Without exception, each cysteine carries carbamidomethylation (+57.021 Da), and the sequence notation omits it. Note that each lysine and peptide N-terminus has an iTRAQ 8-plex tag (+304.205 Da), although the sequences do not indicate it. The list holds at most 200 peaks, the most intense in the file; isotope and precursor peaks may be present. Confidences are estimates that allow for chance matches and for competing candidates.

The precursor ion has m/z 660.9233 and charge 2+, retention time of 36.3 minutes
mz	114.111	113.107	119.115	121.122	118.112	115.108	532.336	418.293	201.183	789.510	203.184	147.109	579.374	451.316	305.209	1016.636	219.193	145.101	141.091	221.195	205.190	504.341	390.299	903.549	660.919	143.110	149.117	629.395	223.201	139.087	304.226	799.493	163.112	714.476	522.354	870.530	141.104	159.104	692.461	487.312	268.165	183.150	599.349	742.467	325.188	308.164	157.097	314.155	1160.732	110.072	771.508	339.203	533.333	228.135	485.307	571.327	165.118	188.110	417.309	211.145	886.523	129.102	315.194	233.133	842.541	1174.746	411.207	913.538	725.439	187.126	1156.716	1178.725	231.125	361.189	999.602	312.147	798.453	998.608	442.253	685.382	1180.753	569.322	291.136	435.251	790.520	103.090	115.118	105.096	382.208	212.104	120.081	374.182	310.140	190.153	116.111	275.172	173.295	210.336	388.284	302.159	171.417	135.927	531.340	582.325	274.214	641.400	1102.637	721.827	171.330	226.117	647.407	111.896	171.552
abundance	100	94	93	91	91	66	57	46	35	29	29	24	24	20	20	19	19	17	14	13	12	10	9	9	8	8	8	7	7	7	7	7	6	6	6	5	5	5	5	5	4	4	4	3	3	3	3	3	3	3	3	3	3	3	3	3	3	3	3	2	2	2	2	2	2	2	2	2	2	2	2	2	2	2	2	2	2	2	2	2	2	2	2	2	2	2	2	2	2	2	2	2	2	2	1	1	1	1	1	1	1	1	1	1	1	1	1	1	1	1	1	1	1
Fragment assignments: y1 +K 451.316; y2 +A 522.354; y3 +G 579.374; y4 +L 692.461; y5 +P 789.510; y6 +N 903.549; b1 +L 418.293; b2 +N 532.336; b3 +P 629.395; b4 +L 742.467; b5 +G 799.493; b6 +A 870.530; y6-NH3 886.523; b4-NH3 725.439; a1 390.299; a2 504.341; a4 714.476; a6 842.541; p 2+ 660.919; int PLG 268.165; int NPL 325.188; int PLGA 339.203; int NPLG 382.208; cleaved tag 305.209; reporter ion 113.107; reporter ion 114.111; reporter ion 115.108; reporter ion 115.118; reporter ion 116.111; reporter ion 118.112; reporter ion 119.115; reporter ion 121.122; y5 iso1 790.520
Candidates:
#1 LNPLGAK (prob. 99%)
Calculated monoisotopic mass: 1319.8386 Da
Precursor error: -5.0 ppm
Order not shown by the fragments: none

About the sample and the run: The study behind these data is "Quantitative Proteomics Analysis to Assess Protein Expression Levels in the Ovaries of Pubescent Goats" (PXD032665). This sample is of Capra hircus origin. Experimental condition: strain: Anhui white goat; material: ovary; itraq mix: prepubertal and pubertal ovaries. Protease used: trypsin. The instrument was Q Exactive HF.